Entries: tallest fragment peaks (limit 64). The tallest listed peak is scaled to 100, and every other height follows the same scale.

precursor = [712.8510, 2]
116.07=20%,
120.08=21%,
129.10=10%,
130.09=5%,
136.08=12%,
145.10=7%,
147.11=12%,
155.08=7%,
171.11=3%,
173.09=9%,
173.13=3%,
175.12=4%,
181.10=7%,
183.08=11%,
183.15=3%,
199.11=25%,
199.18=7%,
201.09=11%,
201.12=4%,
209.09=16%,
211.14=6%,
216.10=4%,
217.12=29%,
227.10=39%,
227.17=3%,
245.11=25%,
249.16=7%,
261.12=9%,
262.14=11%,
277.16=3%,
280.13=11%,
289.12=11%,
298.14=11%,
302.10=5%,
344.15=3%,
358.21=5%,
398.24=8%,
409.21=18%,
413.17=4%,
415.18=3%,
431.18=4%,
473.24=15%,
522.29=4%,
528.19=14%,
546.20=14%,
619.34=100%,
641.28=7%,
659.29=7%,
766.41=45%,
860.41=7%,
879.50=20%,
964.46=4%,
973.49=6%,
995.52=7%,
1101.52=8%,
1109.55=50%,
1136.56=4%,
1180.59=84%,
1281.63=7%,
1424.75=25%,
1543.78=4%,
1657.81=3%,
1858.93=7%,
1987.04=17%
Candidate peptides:
1) [+42.0106]-TTADDLFPLFDK - 80%
Neutral mass: 1423.687 Da
Annotation: y5 at 619.34 | y10 at 1180.59 | y9 at 1109.55 | y6 at 766.41 | b2-H2O at 227.10 | a2 at 217.12 | b2 at 245.11 | F immonium at 120.08 | y7 at 879.50 | a1 at 116.07 | y3 at 409.21 | int. DLFP at 473.24 | b5-H2O at 528.19 | b5 at 546.20 | y1 at 147.11 | y2 at 262.14 | b3-H2O at 298.14 | y1-H2O at 129.10 | int. TA at 173.09 | y11 at 1281.63 | int. TA-CO at 145.10 | b6 at 659.29 | int. TA-H2O at 155.08 | b6-H2O at 641.28 | int. PL at 211.14 | y1-NH3 at 130.09 | int. ADD at 302.10 | int. LFP at 358.21 | y4 at 522.29 | b4 at 431.18 | b4-H2O at 413.17 | int. ADDL at 415.18 | int. PL-CO at 183.15 | int. DDL at 344.15

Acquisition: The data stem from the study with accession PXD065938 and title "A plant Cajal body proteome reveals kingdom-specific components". The sample analysed here came from Nicotiana benthamiana. Recorded for this sample: material: leaf nuclear fractions and isolated Cajal bodies; extract: fluorescence-activated sorted nuclei and particles, crosslink reversed; method: label-free, Orbitrap Exploris 480, top20 HCD; pooled peak list. Enzymatic digestion was performed using trypsin. Multiply charged fragments may be listed at their singly charged m/z, since the data were charge-deconvoluted.